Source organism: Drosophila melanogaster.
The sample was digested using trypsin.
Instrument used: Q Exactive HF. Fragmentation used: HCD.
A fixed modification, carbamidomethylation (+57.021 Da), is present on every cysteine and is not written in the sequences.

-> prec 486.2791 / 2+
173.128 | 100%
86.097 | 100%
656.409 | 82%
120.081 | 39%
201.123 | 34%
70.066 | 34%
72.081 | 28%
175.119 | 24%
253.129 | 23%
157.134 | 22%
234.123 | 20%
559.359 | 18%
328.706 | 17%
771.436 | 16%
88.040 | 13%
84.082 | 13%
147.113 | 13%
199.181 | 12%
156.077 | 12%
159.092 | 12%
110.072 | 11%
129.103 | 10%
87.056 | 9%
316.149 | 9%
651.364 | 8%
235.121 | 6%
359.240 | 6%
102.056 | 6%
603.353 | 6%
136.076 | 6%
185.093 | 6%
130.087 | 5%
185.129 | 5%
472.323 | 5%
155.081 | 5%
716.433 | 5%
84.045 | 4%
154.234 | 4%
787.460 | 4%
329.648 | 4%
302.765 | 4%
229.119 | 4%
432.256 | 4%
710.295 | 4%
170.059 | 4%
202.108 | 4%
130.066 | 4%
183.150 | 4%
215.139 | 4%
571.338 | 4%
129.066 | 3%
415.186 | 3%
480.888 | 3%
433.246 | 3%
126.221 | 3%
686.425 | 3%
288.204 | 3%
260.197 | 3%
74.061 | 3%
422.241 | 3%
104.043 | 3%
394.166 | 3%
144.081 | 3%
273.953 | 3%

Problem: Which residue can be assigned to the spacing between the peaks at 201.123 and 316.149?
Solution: That is a gap of 115.026, so it matches aspartate (D) (residue mass 115.027).

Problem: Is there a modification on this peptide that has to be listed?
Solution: None.

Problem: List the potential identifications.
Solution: SLDPSLALR (high)

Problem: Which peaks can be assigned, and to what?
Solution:
173.13  a2
86.10  imm L/I
656.41  y6
201.12  b2
70.07  imm P
175.12  y1
157.13  internal-LA-CO
559.36  y5
328.71  y6++
771.44  y7
88.04  imm D
316.15  b3
359.24  y3
185.09  internal-PS
185.13  internal-LA
472.32  y4
229.12  internal-LD
288.20  y2

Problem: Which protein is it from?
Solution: GH04973p (Dmel\CG10194, Q9VIV6), residues 100 to 108.

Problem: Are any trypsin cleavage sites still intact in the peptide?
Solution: Missed sites: 0.

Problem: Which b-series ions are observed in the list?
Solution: b2 and b3.